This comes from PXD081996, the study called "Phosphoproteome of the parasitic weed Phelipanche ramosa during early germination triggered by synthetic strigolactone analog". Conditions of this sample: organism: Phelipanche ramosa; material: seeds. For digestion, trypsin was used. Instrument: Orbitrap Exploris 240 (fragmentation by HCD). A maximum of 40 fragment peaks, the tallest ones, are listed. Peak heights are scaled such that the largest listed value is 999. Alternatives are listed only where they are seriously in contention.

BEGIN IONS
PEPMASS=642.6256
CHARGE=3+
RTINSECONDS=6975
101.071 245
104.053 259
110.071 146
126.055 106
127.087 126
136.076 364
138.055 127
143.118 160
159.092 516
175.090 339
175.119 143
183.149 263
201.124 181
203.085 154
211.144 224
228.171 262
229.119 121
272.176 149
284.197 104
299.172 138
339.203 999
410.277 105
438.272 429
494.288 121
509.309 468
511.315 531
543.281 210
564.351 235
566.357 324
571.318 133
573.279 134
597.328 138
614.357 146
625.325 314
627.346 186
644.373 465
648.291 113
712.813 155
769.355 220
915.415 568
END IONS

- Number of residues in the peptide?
  15 residues long.

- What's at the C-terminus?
  Arginine, R.

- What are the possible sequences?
  MAWIEWGHPNMPWDR
Certainty: 0.99

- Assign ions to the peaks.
  M immonium 104.05, H immonium 110.07, W immonium 159.09, a2 175.09, y1 175.12, b2 203.09, y4 573.28, y10^2 648.29, y11^2 712.81, y12^2 769.36, y7 915.42